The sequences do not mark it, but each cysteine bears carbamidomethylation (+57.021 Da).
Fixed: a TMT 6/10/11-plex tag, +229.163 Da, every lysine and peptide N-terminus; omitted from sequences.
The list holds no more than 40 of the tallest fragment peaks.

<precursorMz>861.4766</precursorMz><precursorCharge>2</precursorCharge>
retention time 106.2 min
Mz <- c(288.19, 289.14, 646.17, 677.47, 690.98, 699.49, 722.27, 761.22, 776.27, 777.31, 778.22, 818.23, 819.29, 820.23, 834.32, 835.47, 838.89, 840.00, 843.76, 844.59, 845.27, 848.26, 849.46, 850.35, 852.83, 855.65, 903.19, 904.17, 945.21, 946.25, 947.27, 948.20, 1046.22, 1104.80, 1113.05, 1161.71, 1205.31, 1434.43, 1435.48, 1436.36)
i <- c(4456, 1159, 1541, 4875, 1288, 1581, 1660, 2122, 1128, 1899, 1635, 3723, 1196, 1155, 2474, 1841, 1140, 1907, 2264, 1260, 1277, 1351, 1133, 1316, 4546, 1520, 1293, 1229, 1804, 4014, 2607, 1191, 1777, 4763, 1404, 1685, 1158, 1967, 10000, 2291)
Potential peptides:
1. TECGLLGFVLDLR | 90%
Elemental formula: C74[13C]4H129N18[15N]O22S; Error: +0.1 ppm; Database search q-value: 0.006; Precursor neutral mass: 1720.939 Da; Residues the ladder does not order: T1-G4, L5-D11, L12-R13
Labelled peaks: 288.19 is y2 | 677.47 is b4 | 852.83 is precursor-H2O++

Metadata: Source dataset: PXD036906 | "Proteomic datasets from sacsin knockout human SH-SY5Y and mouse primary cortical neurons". The sample is from Mus musculus. The sample was digested using trypsin. Ions fragmented via CID. Low-resolution MS/MS; allow 0.5 m/z on fragment masses.